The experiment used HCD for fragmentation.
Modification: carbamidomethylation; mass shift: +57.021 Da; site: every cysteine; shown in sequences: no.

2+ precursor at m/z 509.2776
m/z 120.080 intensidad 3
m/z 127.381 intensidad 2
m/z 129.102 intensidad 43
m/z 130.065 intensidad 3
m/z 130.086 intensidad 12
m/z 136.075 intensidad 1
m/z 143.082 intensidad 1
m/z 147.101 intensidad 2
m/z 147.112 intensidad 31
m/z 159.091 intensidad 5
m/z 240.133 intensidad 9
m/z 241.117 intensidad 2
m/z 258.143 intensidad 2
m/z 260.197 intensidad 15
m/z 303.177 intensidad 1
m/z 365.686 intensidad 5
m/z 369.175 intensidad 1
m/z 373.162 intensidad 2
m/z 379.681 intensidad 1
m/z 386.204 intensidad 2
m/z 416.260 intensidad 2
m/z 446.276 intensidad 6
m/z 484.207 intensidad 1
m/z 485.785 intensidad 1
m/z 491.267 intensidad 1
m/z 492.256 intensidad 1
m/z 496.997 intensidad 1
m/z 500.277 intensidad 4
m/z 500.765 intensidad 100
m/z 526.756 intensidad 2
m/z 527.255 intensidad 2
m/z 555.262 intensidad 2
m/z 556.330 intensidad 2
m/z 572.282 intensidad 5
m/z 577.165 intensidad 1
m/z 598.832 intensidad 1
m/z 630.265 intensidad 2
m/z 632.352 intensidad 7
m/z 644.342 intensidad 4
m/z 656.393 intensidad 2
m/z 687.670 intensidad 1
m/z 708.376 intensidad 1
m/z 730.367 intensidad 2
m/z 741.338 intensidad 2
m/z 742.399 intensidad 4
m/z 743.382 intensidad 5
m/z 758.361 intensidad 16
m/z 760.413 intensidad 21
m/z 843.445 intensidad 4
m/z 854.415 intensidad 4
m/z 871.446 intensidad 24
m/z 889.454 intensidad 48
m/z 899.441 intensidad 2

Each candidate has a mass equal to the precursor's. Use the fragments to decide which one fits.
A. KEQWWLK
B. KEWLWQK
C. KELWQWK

Pick A, KEQWWLK.

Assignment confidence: 99%
Peak annotations: y1-H2O at 129.102 | y1-NH3 at 130.086 | y1 at 147.112 | imm W at 159.091 | b2-H2O at 240.133 | b2-NH3 at 241.117 | b2 at 258.143 | y2 at 260.197 | b3-NH3 at 369.175 | b5²⁺ at 379.681 | b3 at 386.204 | y3 at 446.276 | precursor-H2O²⁺ at 500.277 | precursor-NH3²⁺ at 500.765 | b4 at 572.282 | int. EQWW at 630.265 | y4 at 632.352 | a5 at 730.367 | b5-NH3 at 741.338 | y5-NH3 at 743.382 | b5 at 758.361 | y5 at 760.413 | a6 at 843.445 | b6-NH3 at 854.415 | b6 at 871.446 | y6 at 889.454